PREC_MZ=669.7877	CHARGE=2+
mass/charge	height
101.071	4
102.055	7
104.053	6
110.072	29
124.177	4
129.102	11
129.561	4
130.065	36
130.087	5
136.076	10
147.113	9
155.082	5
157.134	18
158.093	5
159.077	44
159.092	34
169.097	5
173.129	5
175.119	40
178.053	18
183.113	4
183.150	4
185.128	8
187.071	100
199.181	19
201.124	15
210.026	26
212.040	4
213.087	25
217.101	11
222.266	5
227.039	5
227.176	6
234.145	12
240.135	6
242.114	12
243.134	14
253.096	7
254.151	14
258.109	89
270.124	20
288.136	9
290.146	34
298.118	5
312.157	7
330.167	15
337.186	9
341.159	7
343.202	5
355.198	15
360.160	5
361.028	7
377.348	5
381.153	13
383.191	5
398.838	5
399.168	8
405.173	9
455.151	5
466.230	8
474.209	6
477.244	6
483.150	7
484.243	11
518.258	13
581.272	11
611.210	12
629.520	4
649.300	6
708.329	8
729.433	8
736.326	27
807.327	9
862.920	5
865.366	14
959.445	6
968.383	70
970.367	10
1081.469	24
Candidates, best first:
  DAALCEAM[Oxidation]LDDR (99%)
Modifications: oxidation on M8 | Calculated monoisotopic mass: 1337.5592 Da | Error: +1.3 ppm | Share of listed intensity explained: 46% | Bond coverage: 9 of 11 | Observed mass: 1337.561 Da | Order not shown by the fragments: D1-A2, A7-M8
Explained peaks: 102.055 = immonium E, 104.053 = immonium M, 157.134 = internal AL-CO, 158.093 = y1-NH3, 159.077 = a2, 175.119 = y1, 185.128 = internal AL, 187.071 = b2, 217.101 = internal LC, 258.109 = b3, 288.136 = internal ALC, 290.146 = y2, 405.173 = y3, 518.258 = y4, 736.326 = y6, 865.366 = y7, 968.383 = y8, 1081.469 = y9

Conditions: The study covers Leishmania tarentolae and Trypanosoma cruzi cruzi. Instrument: Q Exactive.